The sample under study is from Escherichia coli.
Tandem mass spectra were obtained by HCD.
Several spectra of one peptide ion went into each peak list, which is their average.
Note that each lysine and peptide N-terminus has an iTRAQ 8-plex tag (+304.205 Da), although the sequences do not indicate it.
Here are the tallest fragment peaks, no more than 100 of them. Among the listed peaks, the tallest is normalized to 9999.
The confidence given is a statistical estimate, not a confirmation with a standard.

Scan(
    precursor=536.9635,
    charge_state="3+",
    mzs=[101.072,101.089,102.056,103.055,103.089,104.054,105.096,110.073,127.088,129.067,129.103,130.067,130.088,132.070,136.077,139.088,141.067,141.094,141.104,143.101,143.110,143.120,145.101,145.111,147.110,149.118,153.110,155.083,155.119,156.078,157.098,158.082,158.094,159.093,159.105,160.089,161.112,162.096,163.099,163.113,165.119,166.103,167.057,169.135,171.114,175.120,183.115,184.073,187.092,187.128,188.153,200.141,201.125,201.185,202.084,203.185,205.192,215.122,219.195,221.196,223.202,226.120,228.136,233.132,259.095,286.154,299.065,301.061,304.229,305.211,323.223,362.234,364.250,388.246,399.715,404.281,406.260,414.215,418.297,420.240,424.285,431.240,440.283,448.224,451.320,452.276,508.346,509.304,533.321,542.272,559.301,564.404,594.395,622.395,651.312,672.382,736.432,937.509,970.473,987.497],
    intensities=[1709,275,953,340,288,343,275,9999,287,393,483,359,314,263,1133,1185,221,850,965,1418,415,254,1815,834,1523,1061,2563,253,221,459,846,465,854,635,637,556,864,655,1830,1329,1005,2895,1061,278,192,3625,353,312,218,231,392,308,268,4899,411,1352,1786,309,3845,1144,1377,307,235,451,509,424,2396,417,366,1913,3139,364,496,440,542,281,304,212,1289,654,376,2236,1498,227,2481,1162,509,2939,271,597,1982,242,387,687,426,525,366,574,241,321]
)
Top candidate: FGIGGSNLQGAQR (prob. 0.99)
PTMs: only the fixed ones
Calculated monoisotopic mass: 1607.8687 Da
Explained intensity: 21%
Backbone bonds with an ion: 8 of 12
Order not fixed by the main ion series: S6-N7, G10-Q12
Fragment matches: 101.072 = Imm-Q; 158.094 = y(1)-17; 175.120 = y(1); 286.154 = y(2)-17; 305.211 = tag ion; 414.215 = y(4)-17; 424.285 = a(1); 431.240 = y(4); 452.276 = b(1); 509.304 = b(2); 542.272 = y(5)-17; 559.301 = y(5); 594.395 = a(3); 622.395 = b(3); 672.382 = y(6); 736.432 = b(5); 937.509 = b(7); 970.473 = y(10)-17; 987.497 = y(10)